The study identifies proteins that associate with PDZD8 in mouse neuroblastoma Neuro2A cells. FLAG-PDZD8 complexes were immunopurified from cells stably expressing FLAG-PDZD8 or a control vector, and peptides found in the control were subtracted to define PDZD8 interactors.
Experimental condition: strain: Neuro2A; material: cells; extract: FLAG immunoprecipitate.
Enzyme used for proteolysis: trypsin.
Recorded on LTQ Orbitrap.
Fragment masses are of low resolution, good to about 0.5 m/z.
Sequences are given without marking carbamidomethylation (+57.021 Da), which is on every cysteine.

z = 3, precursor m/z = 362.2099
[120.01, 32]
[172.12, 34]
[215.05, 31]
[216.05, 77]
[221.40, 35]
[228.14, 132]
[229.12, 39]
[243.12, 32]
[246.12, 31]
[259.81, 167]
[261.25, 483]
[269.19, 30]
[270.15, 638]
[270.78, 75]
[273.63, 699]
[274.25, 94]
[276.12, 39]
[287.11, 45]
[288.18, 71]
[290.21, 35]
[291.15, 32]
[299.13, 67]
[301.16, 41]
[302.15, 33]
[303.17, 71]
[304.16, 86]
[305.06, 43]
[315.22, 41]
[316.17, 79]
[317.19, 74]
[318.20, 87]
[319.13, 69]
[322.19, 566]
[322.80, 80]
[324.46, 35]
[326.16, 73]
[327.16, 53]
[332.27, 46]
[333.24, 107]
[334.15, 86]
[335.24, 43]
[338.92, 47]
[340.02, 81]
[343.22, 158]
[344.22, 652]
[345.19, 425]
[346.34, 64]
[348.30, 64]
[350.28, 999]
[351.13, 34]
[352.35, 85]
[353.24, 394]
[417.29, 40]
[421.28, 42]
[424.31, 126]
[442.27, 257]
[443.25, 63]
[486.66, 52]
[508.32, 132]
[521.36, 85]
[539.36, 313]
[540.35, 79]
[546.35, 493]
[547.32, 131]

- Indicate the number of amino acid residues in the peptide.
  Length: 9 residues.

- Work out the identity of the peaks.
  m/z 345.19: y3
m/z 442.27: y4
m/z 539.36: y5
m/z 270.15: y5(2+)
m/z 304.16: b2
m/z 417.29: b3
m/z 546.35: b4
m/z 273.63: b4(2+)
m/z 322.19: b5(2+)
m/z 424.31: y4-H2O
m/z 521.36: y5-H2O
m/z 287.11: b2-NH3
m/z 443.25: y4 isotope
m/z 540.35: y5 isotope
m/z 547.32: b4 isotope

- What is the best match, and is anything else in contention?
    FRLEPPTPK, 0.98

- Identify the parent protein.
  PDZ domain-containing protein 8 (Pdzd8, B9EJ80), residues 748 to 756.

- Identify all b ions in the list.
  b2, b3, b4 and b5.

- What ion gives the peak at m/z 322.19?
  For m/z 322.19, the assignment is b5(2+): the first 5 residues (FRLEP), charge 2+.